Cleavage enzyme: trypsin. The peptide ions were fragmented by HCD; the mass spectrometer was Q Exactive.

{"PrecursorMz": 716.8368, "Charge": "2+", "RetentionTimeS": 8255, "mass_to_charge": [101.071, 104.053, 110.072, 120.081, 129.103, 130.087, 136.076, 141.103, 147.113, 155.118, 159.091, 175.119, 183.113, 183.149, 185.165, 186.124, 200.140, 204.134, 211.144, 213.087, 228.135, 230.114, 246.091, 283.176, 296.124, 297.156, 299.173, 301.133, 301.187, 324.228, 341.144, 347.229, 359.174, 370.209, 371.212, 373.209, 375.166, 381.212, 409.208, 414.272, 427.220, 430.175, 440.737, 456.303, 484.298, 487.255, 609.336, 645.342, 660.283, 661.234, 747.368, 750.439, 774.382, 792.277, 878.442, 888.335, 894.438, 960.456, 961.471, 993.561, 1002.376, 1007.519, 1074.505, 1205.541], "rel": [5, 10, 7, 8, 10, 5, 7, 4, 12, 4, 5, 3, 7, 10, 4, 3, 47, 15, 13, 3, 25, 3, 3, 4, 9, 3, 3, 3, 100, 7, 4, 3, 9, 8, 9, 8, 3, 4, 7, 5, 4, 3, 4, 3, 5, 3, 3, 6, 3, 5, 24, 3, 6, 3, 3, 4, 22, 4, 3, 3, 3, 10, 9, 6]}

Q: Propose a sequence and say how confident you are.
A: NLMNWEC(cam)AIPGK [very strong, 99%]

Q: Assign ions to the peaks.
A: 301.187 = y3; 200.140 = a2; 228.135 = b2; 204.134 = y2; 211.144 = int(IP); 147.113 = y1; 104.053 = imm M; 129.103 = y1-H2O; 183.149 = int(IP-CO); 359.174 = b3; 1074.505 = y9; 1205.541 = y10; 774.382 = y7; 645.342 = y6; 414.272 = y4; 159.091 = imm W; 130.087 = y1-NH3; 960.456 = y8; 283.176 = y3-H2O; 186.124 = y2-H2O; 246.091 = int(MN); 1002.376 = b8-NH3; 430.175 = int(NWE)

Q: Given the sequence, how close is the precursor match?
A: By calculation the m/z is 716.8392, which means an error of -3.4 ppm.